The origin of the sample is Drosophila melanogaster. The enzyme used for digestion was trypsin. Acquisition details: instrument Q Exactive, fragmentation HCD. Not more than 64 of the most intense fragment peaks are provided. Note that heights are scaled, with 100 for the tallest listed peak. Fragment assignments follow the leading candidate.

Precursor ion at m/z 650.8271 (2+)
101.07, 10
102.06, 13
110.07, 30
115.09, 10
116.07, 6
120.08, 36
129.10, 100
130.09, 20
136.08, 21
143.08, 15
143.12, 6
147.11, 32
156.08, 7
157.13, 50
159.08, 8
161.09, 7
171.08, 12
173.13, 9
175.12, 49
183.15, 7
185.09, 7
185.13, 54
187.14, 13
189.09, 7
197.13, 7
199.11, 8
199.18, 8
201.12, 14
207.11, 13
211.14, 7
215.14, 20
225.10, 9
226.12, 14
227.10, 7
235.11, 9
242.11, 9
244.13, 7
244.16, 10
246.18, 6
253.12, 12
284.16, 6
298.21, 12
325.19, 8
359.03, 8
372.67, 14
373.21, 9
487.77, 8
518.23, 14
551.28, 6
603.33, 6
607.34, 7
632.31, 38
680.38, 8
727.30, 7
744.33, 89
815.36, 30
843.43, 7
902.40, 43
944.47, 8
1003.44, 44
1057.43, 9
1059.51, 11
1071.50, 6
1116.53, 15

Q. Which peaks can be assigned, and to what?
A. 744.33 y6; 185.13 b2; 157.13 a2; 175.12 y1; 1003.44 y9; 902.40 y8; 815.36 y7; 1116.53 y10; 372.67 y6^2; 518.23 y4; 102.06 E immonium; 298.21 b3; 373.21 LTSA internal; 727.30 y6-17

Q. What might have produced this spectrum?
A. ALLTSAPENNDR (almost certain)

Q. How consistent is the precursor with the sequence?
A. The expected m/z is 650.8282, making the error -1.7 ppm.